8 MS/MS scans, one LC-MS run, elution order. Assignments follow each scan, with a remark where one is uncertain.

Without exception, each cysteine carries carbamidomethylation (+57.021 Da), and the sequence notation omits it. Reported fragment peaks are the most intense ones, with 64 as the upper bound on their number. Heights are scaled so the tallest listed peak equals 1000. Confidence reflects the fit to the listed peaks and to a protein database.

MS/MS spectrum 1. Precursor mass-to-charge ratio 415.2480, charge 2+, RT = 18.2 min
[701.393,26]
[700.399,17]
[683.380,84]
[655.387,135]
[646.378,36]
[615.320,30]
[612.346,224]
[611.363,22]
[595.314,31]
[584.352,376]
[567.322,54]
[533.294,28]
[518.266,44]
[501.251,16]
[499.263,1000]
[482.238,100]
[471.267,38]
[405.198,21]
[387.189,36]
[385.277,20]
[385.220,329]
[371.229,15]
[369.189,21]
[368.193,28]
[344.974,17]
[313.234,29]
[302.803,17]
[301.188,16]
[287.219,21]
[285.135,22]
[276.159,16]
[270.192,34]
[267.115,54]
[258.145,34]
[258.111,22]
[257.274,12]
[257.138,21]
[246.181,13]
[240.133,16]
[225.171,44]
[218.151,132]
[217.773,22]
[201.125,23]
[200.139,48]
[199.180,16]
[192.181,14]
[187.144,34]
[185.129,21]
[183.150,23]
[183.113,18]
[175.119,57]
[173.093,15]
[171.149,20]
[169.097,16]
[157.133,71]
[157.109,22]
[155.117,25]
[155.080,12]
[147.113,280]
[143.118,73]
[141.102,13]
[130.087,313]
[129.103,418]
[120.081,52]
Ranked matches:
#1 RLN(+0.98)NIAK | fairly confident
Monoisotopic mass: 828.4818 Da; Intensity explained: 76%; Backbone bonds with an ion: 5 of 6
Marked peaks:
[701.393,26] (none)
[700.399,17] (none)
[683.380,84] (b6)
[655.387,135] (a6)
[646.378,36] (none)
[615.320,30] (none)
[612.346,224] (b5)
[611.363,22] (none)
[595.314,31] (b5-NH3)
[584.352,376] (a5)
[567.322,54] (none)
[533.294,28] (none)
[518.266,44] (none)
[501.251,16] (none)
[499.263,1000] (b4)
[482.238,100] (b4-NH3)
[471.267,38] (a4)
[405.198,21] (none)
[387.189,36] (none)
[385.277,20] (none)
[385.220,329] (b3)
[371.229,15] (none)
[369.189,21] (none)
[368.193,28] (b3-NH3)
[344.974,17] (none)
[313.234,29] (none)
[302.803,17] (none)
[301.188,16] (none)
[287.219,21] (none)
[285.135,22] (none)
[276.159,16] (none)
[270.192,34] (b2)
[267.115,54] (none)
[258.145,34] (none)
[258.111,22] (none)
[257.274,12] (none)
[257.138,21] (none)
[246.181,13] (none)
[240.133,16] (none)
[225.171,44] (none)
[218.151,132] (y2)
[217.773,22] (none)
[201.125,23] (y2-NH3)
[200.139,48] (y2-H2O)
[199.180,16] (none)
[192.181,14] (none)
[187.144,34] (none)
[185.129,21] (int(IA))
[183.150,23] (none)
[183.113,18] (none)
[175.119,57] (none)
[173.093,15] (none)
[171.149,20] (none)
[169.097,16] (none)
[157.133,71] (int(IA-CO))
[157.109,22] (none)
[155.117,25] (none)
[155.080,12] (none)
[147.113,280] (y1)
[143.118,73] (none)
[141.102,13] (none)
[130.087,313] (y1-NH3)
[129.103,418] (y1-H2O)
[120.081,52] (none)

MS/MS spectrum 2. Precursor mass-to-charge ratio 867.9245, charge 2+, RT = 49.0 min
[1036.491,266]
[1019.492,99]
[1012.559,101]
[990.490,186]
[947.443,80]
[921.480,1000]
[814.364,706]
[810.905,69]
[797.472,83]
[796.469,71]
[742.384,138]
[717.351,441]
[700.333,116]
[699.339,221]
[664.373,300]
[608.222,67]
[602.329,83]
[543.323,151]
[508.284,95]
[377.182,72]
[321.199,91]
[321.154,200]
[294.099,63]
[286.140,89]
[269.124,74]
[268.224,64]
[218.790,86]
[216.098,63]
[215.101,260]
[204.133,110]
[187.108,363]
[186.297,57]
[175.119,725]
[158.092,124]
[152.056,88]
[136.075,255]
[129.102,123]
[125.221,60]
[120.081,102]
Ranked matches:
#1 DVAGAERN(+0.98)GAEGVGLYR | fairly confident
Monoisotopic mass: 1733.8333 Da; Intensity explained: 63%; Backbone bonds with an ion: 7 of 16
Marked peaks:
[1036.491,266] (y10)
[1019.492,99] (none)
[1012.559,101] (none)
[990.490,186] (none)
[947.443,80] (none)
[921.480,1000] (y9)
[814.364,706] (b8)
[810.905,69] (none)
[797.472,83] (none)
[796.469,71] (none)
[742.384,138] (none)
[717.351,441] (none)
[700.333,116] (none)
[699.339,221] (b7)
[664.373,300] (y6)
[608.222,67] (none)
[602.329,83] (none)
[543.323,151] (none)
[508.284,95] (y4)
[377.182,72] (none)
[321.199,91] (none)
[321.154,200] (y2-NH3)
[294.099,63] (none)
[286.140,89] (b3)
[269.124,74] (none)
[268.224,64] (none)
[218.790,86] (none)
[216.098,63] (none)
[215.101,260] (b2)
[204.133,110] (none)
[187.108,363] (a2)
[186.297,57] (none)
[175.119,725] (y1)
[158.092,124] (y1-NH3)
[152.056,88] (none)
[136.075,255] (immonium Y)
[129.102,123] (none)
[125.221,60] (none)
[120.081,102] (none)

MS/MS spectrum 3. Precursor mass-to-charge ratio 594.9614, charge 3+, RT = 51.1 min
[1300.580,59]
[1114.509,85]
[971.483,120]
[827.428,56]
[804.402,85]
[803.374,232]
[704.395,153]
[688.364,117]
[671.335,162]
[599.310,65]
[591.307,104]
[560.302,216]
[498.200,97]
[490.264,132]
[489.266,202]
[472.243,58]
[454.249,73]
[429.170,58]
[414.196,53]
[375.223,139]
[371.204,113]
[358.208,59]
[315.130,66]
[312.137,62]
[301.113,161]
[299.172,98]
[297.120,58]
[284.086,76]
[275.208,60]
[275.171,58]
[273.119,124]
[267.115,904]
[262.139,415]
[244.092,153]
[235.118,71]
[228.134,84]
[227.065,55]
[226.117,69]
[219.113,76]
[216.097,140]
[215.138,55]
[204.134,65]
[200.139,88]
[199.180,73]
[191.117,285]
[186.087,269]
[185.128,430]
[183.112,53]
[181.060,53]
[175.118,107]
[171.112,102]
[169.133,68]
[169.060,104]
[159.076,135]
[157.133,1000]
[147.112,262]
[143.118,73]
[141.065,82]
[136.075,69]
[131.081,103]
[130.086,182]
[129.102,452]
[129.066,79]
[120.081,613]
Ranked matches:
#1 QADKSAM(+15.99)GQ(+0.98)SLVAAFGGK | doubtful
#2 SQQNVYNLKM(+15.99)EVADK | doubtful
Marked peaks, taking the likeliest candidate:
[1300.580,59] (none)
[1114.509,85] (none)
[971.483,120] (none)
[827.428,56] (none)
[804.402,85] (none)
[803.374,232] (none)
[704.395,153] (none)
[688.364,117] (none)
[671.335,162] (none)
[599.310,65] (none)
[591.307,104] (none)
[560.302,216] (none)
[498.200,97] (none)
[490.264,132] (none)
[489.266,202] (none)
[472.243,58] (none)
[454.249,73] (none)
[429.170,58] (none)
[414.196,53] (none)
[375.223,139] (none)
[371.204,113] (none)
[358.208,59] (none)
[315.130,66] (b3)
[312.137,62] (none)
[301.113,161] (none)
[299.172,98] (none)
[297.120,58] (b3-H2O)
[284.086,76] (none)
[275.208,60] (none)
[275.171,58] (none)
[273.119,124] (none)
[267.115,904] (none)
[262.139,415] (none)
[244.092,153] (none)
[235.118,71] (none)
[228.134,84] (none)
[227.065,55] (none)
[226.117,69] (none)
[219.113,76] (none)
[216.097,140] (none)
[215.138,55] (none)
[204.134,65] (y2)
[200.139,88] (none)
[199.180,73] (none)
[191.117,285] (none)
[186.087,269] (none)
[185.128,430] (none)
[183.112,53] (none)
[181.060,53] (none)
[175.118,107] (none)
[171.112,102] (none)
[169.133,68] (none)
[169.060,104] (none)
[159.076,135] (none)
[157.133,1000] (none)
[147.112,262] (y1)
[143.118,73] (none)
[141.065,82] (none)
[136.075,69] (none)
[131.081,103] (y3++)
[130.086,182] (y1-NH3)
[129.102,452] (y1-H2O)
[129.066,79] (none)
[120.081,613] (immonium F)

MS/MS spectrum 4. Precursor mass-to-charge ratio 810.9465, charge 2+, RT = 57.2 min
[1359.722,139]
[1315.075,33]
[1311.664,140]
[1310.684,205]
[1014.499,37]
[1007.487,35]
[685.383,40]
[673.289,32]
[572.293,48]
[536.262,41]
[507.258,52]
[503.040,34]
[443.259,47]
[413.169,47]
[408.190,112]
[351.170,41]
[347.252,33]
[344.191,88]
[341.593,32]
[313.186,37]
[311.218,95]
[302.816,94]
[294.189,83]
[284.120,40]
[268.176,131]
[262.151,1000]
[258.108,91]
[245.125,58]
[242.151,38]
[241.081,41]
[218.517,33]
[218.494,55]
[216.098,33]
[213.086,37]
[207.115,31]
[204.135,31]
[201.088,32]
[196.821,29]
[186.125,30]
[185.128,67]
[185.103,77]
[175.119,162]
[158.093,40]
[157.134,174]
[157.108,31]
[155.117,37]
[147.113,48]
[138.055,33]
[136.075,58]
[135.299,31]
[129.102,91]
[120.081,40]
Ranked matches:
#1 (+26.02)-KRPFYQVVVTDSR | doubtful
Marked peaks:
[1359.722,139] (b11)
[1315.075,33] (none)
[1311.664,140] (none)
[1310.684,205] (y11)
[1014.499,37] (none)
[1007.487,35] (none)
[685.383,40] (none)
[673.289,32] (none)
[572.293,48] (none)
[536.262,41] (none)
[507.258,52] (none)
[503.040,34] (none)
[443.259,47] (none)
[413.169,47] (none)
[408.190,112] (int(PFY))
[351.170,41] (none)
[347.252,33] (none)
[344.191,88] (none)
[341.593,32] (none)
[313.186,37] (none)
[311.218,95] (b2)
[302.816,94] (none)
[294.189,83] (b2-NH3)
[284.120,40] (none)
[268.176,131] (none)
[262.151,1000] (y2)
[258.108,91] (none)
[245.125,58] (y2-NH3)
[242.151,38] (none)
[241.081,41] (none)
[218.517,33] (none)
[218.494,55] (none)
[216.098,33] (none)
[213.086,37] (none)
[207.115,31] (none)
[204.135,31] (none)
[201.088,32] (none)
[196.821,29] (none)
[186.125,30] (none)
[185.128,67] (none)
[185.103,77] (none)
[175.119,162] (y1)
[158.093,40] (y1-NH3)
[157.134,174] (none)
[157.108,31] (y1-H2O)
[155.117,37] (b1)
[147.113,48] (none)
[138.055,33] (none)
[136.075,58] (immonium Y)
[135.299,31] (none)
[129.102,91] (none)
[120.081,40] (immonium F)

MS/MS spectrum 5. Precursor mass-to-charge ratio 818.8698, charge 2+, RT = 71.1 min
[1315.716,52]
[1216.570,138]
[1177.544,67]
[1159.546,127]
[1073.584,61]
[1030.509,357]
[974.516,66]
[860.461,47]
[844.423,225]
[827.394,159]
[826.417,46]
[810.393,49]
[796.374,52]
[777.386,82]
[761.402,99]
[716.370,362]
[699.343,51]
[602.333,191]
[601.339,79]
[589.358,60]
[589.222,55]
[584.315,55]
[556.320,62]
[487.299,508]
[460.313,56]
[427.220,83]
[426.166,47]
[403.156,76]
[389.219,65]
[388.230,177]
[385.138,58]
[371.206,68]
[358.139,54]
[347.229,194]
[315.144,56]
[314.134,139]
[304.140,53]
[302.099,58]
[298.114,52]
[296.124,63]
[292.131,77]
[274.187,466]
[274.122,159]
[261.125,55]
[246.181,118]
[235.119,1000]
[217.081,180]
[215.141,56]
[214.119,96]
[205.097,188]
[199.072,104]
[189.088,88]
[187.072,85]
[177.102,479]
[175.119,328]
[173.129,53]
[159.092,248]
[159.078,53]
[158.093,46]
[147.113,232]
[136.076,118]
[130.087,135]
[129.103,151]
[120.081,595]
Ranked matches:
#1 GFSEGEWQNN(+0.98)VNVR | tentative
#2 GFSEGEWQN(+0.98)NVNVR | doubtful
Marked peaks, taking the likeliest candidate:
[1315.716,52] (none)
[1216.570,138] (y10)
[1177.544,67] (none)
[1159.546,127] (y9)
[1073.584,61] (none)
[1030.509,357] (y8)
[974.516,66] (none)
[860.461,47] (none)
[844.423,225] (y7)
[827.394,159] (y7-NH3)
[826.417,46] (none)
[810.393,49] (none)
[796.374,52] (none)
[777.386,82] (none)
[761.402,99] (none)
[716.370,362] (y6)
[699.343,51] (y6-NH3)
[602.333,191] (none)
[601.339,79] (none)
[589.358,60] (none)
[589.222,55] (b6-H2O)
[584.315,55] (none)
[556.320,62] (none)
[487.299,508] (y4)
[460.313,56] (none)
[427.220,83] (none)
[426.166,47] (none)
[403.156,76] (b4-H2O)
[389.219,65] (none)
[388.230,177] (y3)
[385.138,58] (none)
[371.206,68] (y3-NH3)
[358.139,54] (none)
[347.229,194] (none)
[315.144,56] (int(WQ))
[314.134,139] (none)
[304.140,53] (none)
[302.099,58] (none)
[298.114,52] (none)
[296.124,63] (none)
[292.131,77] (b3)
[274.187,466] (y2)
[274.122,159] (b3-H2O)
[261.125,55] (none)
[246.181,118] (none)
[235.119,1000] (none)
[217.081,180] (int(SE))
[215.141,56] (none)
[214.119,96] (int(VN))
[205.097,188] (b2)
[199.072,104] (int(SE-H2O))
[189.088,88] (int(SE-CO))
[187.072,85] (int(EG))
[177.102,479] (a2)
[175.119,328] (y1)
[173.129,53] (none)
[159.092,248] (immonium W)
[159.078,53] (int(EG-CO))
[158.093,46] (y1-NH3)
[147.113,232] (none)
[136.076,118] (none)
[130.087,135] (none)
[129.103,151] (none)
[120.081,595] (immonium F)

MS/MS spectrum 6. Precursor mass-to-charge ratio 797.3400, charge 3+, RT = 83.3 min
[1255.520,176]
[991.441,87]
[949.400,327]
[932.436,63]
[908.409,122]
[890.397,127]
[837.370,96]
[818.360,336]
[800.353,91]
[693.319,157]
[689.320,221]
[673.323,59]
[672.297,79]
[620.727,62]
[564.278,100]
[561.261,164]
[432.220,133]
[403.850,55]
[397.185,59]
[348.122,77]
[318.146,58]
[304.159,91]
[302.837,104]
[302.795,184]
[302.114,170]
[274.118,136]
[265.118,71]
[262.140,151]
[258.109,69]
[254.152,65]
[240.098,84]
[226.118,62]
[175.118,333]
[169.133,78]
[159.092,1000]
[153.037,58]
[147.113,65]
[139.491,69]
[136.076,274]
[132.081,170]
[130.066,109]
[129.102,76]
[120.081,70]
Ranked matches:
#1 (+26.02)-IGETHEGSATMDWMEQEQER | leaning
Marked peaks:
[1255.520,176] (b12)
[991.441,87] (b10-H2O)
[949.400,327] (y7)
[932.436,63] (none)
[908.409,122] (b9)
[890.397,127] (b9-H2O)
[837.370,96] (b8)
[818.360,336] (y6)
[800.353,91] (y6-H2O)
[693.319,157] (b6)
[689.320,221] (y5)
[673.323,59] (none)
[672.297,79] (y5-NH3)
[620.727,62] (none)
[564.278,100] (b5)
[561.261,164] (y4)
[432.220,133] (y3)
[403.850,55] (none)
[397.185,59] (none)
[348.122,77] (int(TMD))
[318.146,58] (none)
[304.159,91] (y2)
[302.837,104] (none)
[302.795,184] (none)
[302.114,170] (int(DW))
[274.118,136] (int(DW-CO))
[265.118,71] (none)
[262.140,151] (none)
[258.109,69] (int(EQ))
[254.152,65] (none)
[240.098,84] (int(EQ-H2O))
[226.118,62] (none)
[175.118,333] (y1)
[169.133,78] (a2)
[159.092,1000] (immonium W)
[153.037,58] (none)
[147.113,65] (none)
[139.491,69] (none)
[136.076,274] (none)
[132.081,170] (none)
[130.066,109] (none)
[129.102,76] (none)
[120.081,70] (none)

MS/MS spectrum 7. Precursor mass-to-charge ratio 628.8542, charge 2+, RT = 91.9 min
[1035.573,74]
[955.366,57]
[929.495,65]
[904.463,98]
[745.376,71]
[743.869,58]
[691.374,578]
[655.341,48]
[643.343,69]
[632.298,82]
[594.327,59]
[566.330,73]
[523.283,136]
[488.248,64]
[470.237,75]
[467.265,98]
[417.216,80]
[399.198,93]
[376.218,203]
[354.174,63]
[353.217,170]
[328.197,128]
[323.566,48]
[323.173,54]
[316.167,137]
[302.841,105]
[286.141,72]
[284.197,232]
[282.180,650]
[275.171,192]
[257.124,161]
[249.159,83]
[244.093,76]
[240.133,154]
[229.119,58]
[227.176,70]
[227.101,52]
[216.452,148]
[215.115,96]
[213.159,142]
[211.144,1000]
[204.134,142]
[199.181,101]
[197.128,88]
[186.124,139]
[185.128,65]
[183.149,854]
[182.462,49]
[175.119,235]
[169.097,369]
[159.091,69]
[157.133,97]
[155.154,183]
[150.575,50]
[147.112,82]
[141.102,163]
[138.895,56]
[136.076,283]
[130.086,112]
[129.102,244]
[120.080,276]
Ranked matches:
#1 (+26.02)-IAAANVPAFTAGK | fairly confident
Monoisotopic mass: 1255.6925 Da; Intensity explained: 62%; Backbone bonds with an ion: 11 of 12
Marked peaks:
[1035.573,74] (none)
[955.366,57] (none)
[929.495,65] (none)
[904.463,98] (none)
[745.376,71] (none)
[743.869,58] (none)
[691.374,578] (y7)
[655.341,48] (none)
[643.343,69] (none)
[632.298,82] (none)
[594.327,59] (y6)
[566.330,73] (b6)
[523.283,136] (y5)
[488.248,64] (int(PAFTA))
[470.237,75] (none)
[467.265,98] (b5)
[417.216,80] (none)
[399.198,93] (none)
[376.218,203] (y4)
[354.174,63] (none)
[353.217,170] (b4)
[328.197,128] (none)
[323.566,48] (none)
[323.173,54] (none)
[316.167,137] (int(PAF))
[302.841,105] (none)
[286.141,72] (none)
[284.197,232] (none)
[282.180,650] (b3)
[275.171,192] (y3)
[257.124,161] (int(AAN))
[249.159,83] (none)
[244.093,76] (none)
[240.133,154] (none)
[229.119,58] (none)
[227.176,70] (none)
[227.101,52] (none)
[216.452,148] (none)
[215.115,96] (none)
[213.159,142] (none)
[211.144,1000] (b2)
[204.134,142] (y2)
[199.181,101] (none)
[197.128,88] (int(VP))
[186.124,139] (y2-H2O)
[185.128,65] (none)
[183.149,854] (a2)
[182.462,49] (none)
[175.119,235] (none)
[169.097,369] (int(PA))
[159.091,69] (none)
[157.133,97] (none)
[155.154,183] (none)
[150.575,50] (none)
[147.112,82] (y1)
[141.102,163] (int(PA-CO))
[138.895,56] (none)
[136.076,283] (none)
[130.086,112] (y1-NH3)
[129.102,244] (y1-H2O)
[120.080,276] (immonium F)

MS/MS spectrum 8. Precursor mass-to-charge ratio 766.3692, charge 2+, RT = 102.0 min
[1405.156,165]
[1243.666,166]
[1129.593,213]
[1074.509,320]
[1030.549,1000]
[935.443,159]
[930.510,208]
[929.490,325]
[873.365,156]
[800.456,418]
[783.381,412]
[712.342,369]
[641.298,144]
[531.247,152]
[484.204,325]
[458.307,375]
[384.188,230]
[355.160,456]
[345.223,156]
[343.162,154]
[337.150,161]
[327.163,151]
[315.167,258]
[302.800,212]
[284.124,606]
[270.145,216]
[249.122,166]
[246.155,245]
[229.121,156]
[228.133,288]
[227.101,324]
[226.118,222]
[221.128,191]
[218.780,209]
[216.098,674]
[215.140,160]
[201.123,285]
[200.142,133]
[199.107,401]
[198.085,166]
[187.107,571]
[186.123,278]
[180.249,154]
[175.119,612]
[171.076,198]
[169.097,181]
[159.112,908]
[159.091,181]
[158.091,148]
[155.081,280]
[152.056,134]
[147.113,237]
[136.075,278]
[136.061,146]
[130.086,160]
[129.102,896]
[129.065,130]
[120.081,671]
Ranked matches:
#1 (+26.02)-EAGAELVGM(+15.99)DDLAAK | tentative
Marked peaks:
[1405.156,165] (none)
[1243.666,166] (none)
[1129.593,213] (none)
[1074.509,320] (none)
[1030.549,1000] (none)
[935.443,159] (y9)
[930.510,208] (none)
[929.490,325] (none)
[873.365,156] (none)
[800.456,418] (none)
[783.381,412] (none)
[712.342,369] (none)
[641.298,144] (none)
[531.247,152] (none)
[484.204,325] (b5)
[458.307,375] (none)
[384.188,230] (none)
[355.160,456] (b4)
[345.223,156] (none)
[343.162,154] (none)
[337.150,161] (b4-H2O)
[327.163,151] (a4)
[315.167,258] (none)
[302.800,212] (none)
[284.124,606] (b3)
[270.145,216] (none)
[249.122,166] (none)
[246.155,245] (none)
[229.121,156] (none)
[228.133,288] (none)
[227.101,324] (b2)
[226.118,222] (none)
[221.128,191] (none)
[218.780,209] (none)
[216.098,674] (none)
[215.140,160] (none)
[201.123,285] (y2-NH3)
[200.142,133] (none)
[199.107,401] (a2)
[198.085,166] (none)
[187.107,571] (none)
[186.123,278] (none)
[180.249,154] (none)
[175.119,612] (none)
[171.076,198] (none)
[169.097,181] (none)
[159.112,908] (none)
[159.091,181] (none)
[158.091,148] (none)
[155.081,280] (none)
[152.056,134] (none)
[147.113,237] (y1)
[136.075,278] (none)
[136.061,146] (none)
[130.086,160] (y1-NH3)
[129.102,896] (y1-H2O)
[129.065,130] (none)
[120.081,671] (none)

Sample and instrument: The study covers Candida albicans and Proteus mirabilis HI4320. The study asks why coinfection of enterocytes with Candida albicans and Proteus mirabilis causes more host cell damage than either microbe alone. For proteomics, P. mirabilis was grown in plain cell culture medium (KBM) or in Candida-conditioned KBM (CCM) for 5 h. Bacterial pellets (proteome) and supernatants (secretome) were analysed to compare hemolysin HpmA abundance. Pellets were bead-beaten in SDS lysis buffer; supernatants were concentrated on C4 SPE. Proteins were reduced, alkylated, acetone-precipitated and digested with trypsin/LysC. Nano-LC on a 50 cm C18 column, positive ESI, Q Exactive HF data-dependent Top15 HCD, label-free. Conditions of this sample: strain: HI4320; medium: KBM cell culture medium; treatment: none (unconditioned medium); time: 5 h. Digestion enzyme: trypsin. Instrument for these spectra: Q Exactive HF.